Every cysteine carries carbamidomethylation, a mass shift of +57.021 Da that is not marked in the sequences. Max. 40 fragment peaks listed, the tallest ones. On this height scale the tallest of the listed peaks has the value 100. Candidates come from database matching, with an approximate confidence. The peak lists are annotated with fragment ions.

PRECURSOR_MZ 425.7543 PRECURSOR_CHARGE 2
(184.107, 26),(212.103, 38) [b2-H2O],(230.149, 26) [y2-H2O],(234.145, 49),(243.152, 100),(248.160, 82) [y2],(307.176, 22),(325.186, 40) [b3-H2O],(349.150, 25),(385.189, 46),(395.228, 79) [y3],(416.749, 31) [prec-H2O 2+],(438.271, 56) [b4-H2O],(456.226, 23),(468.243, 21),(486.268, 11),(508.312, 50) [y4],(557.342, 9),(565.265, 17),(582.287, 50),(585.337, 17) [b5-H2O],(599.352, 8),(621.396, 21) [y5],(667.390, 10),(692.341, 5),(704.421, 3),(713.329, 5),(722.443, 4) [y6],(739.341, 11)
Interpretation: QTLLFTK
Confidence: 99%
Share of listed intensity explained: 50%
Cleavages seen: 5 of 6
Protein match: Vitamin K-dependent protein Z (prozb, A0A1S3MXU2)
Location: 414-420

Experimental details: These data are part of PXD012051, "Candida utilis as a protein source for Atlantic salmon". Source species: Salmo salar. Sample details: material: blood plasma. Enzyme used for proteolysis: trypsin. Instrument: Q Exactive.